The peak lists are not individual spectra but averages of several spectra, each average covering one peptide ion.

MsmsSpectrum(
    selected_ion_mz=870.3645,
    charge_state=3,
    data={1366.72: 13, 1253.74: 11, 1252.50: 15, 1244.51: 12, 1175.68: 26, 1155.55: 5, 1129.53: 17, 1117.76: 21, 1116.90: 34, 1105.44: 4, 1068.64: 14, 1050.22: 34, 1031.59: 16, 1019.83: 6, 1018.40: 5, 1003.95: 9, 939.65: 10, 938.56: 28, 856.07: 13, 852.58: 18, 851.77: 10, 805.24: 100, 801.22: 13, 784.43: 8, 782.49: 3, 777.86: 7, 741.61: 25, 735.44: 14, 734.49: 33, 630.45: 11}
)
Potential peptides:
1. (me2)-SEVS(ph)PERETELDSVEEEVDS(ph)K(me2) | very weak, 30%
2. (me2)-SEVS(ph)PERETELDS(ph)VEEEVDSK(me2) | very weak, 30%
3. (me2)-S(ph)EVSPERETELDSVEEEVDS(ph)K(me2) | very weak, 10%
4. (me2)-S(ph)EVSPERETELDS(ph)VEEEVDSK(me2) | very weak, 10%
Localization is not certain.
Matched peaks for the leading candidate: 630.45 (y11-H3PO4++) | 784.43 (b13++) | 1018.40 (b17-H2O++) | 1031.59 (y9-H3PO4) | 1050.22 (y17++) | 1105.44 (b9-H2O) | 1129.53 (y9) | 1244.51 (y10) | 1252.50 (b10)

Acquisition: The sample was obtained from Arabidopsis thaliana. How were the ions fragmented? By CID. The fragment scans are low resolution (about ±0.5 m/z).